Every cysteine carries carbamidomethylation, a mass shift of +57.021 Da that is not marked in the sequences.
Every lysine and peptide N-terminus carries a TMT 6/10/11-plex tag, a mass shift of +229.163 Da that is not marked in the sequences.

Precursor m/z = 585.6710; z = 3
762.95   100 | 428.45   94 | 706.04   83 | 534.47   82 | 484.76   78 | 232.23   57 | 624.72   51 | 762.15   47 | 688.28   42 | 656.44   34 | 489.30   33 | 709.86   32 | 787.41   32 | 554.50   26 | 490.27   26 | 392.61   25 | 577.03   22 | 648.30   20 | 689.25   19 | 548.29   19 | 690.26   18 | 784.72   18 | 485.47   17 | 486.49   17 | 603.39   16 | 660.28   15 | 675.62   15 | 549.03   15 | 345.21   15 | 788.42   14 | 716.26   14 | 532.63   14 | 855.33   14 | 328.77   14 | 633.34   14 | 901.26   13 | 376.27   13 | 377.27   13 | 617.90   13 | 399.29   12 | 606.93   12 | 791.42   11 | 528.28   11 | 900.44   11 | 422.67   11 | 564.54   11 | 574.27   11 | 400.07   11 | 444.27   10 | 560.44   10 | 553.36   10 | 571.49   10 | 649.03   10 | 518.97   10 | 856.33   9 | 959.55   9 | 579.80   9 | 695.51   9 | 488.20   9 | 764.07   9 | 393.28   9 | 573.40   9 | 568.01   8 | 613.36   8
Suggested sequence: AVQQQALVDEVLGR
Match probability: 90%
Elemental formula: C73[13C]4H132N21[15N]O24
Explained intensity: 41%
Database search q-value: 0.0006
From protein: Linear gramicidin synthase subunit C (PAPYR_2616, A0ABQ8UQN4)
Specificity: one end was not made by the enzyme
Order not shown by the fragments: A1-Q3, Q4-A6, G13-R14
Fragment matches: y2 at 232.23, y3 at 345.21, b6^2 at 428.45, y4 at 444.27, b7^2 at 484.76, b3 at 528.28, b8^2 at 534.47, y5 at 573.40, b4 or b10^2 at 656.44, y6 at 688.28, y6 iso1 at 689.25, b11^2 at 706.04, y7 at 787.41, y7 iso1 at 788.42, y8 at 900.44

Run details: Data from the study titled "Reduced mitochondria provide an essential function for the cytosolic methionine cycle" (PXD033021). The sample analysed here came from Paratrimastix pyriformis. Sample conditions: material: cells; tmt channels: differential centrifugation subcellular fractions (LOPIT). The proteins underwent trypsin digestion. Data were collected with CID fragmentation on Orbitrap Fusion. The fragment scans are low resolution (about ±0.5 m/z).